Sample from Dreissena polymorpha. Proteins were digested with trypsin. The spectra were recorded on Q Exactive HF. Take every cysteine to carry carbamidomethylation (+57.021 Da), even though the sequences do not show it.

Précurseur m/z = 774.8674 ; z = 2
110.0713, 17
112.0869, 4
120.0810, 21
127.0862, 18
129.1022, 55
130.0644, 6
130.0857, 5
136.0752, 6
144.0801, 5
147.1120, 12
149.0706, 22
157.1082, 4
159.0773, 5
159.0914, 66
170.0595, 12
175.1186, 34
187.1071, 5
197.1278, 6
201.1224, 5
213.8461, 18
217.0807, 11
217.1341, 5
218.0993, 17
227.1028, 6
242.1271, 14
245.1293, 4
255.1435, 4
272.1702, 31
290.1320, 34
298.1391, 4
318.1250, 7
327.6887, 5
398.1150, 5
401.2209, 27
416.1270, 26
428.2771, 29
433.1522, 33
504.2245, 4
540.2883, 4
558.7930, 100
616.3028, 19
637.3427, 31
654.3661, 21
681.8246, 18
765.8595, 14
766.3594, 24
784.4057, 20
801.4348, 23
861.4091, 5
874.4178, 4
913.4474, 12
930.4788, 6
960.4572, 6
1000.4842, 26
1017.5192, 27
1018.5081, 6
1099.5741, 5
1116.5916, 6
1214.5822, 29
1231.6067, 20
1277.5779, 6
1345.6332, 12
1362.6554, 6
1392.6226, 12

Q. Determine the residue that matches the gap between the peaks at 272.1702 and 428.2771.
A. The gap is 156.1069, which matches arginine (R), residue mass 156.1011.

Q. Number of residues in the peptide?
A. It contains 12 residues.

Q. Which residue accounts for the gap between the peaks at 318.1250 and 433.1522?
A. A residue mass of 115.0269, that of aspartate (D), matches the observed gap of 115.0272.

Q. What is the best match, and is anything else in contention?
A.
* WMDVSEFPERPR (0.99)

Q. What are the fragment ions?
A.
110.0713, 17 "?"
112.0869, 4 "imm R-NH3"
120.0810, 21 "imm F"
127.0862, 18 "?"
129.1022, 55 "?"
130.0644, 6 "?"
130.0857, 5 "?"
136.0752, 6 "?"
144.0801, 5 "?"
147.1120, 12 "?"
149.0706, 22 "?"
157.1082, 4 "y(1)-H2O"
159.0773, 5 "?"
159.0914, 66 "imm W"
170.0595, 12 "?"
175.1186, 34 "y(1)"
187.1071, 5 "VS internal"
197.1278, 6 "?"
201.1224, 5 "?"
213.8461, 18 "?"
217.0807, 11 "SE internal"
217.1341, 5 "FP-CO internal"
218.0993, 17 "?"
227.1028, 6 "PE internal"
242.1271, 14 "?"
245.1293, 4 "FP internal"
255.1435, 4 "y(2)-NH3"
272.1702, 31 "y(2)"
290.1320, 34 "a(2)"
298.1391, 4 "?"
318.1250, 7 "b(2)"
327.6887, 5 "?"
398.1150, 5 "?"
401.2209, 27 "y(6)++"
416.1270, 26 "?"
428.2771, 29 "y(3)"
433.1522, 33 "b(3)"
504.2245, 4 "?"
540.2883, 4 "y(4)-NH3"
558.7930, 100 "y(9)++"
616.3028, 19 "y(10)++"
637.3427, 31 "y(5)-NH3"
654.3661, 21 "y(5)"
681.8246, 18 "y(11)++"
765.8595, 14 "parent-H2O++"
766.3594, 24 "parent-NH3++"
784.4057, 20 "y(6)-NH3"
801.4348, 23 "y(6)"
861.4091, 5 "?"
874.4178, 4 "?"
913.4474, 12 "y(7)-NH3"
930.4788, 6 "y(7)"
960.4572, 6 "?"
1000.4842, 26 "y(8)-NH3"
1017.5192, 27 "y(8)"
1018.5081, 6 "?"
1099.5741, 5 "?"
1116.5916, 6 "y(9)"
1214.5822, 29 "y(10)-NH3"
1231.6067, 20 "y(10)"
1277.5779, 6 "b(10)"
1345.6332, 12 "y(11)-NH3"
1362.6554, 6 "y(11)"
1392.6226, 12 "?"

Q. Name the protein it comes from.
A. Peptidase metallopeptidase domain-containing protein (DPMN_064345, A0A9D4CDF6), residues 418 to 429.

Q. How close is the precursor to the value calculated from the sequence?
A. Taking 774.8668 as the calculated m/z, the error equals +0.7 ppm.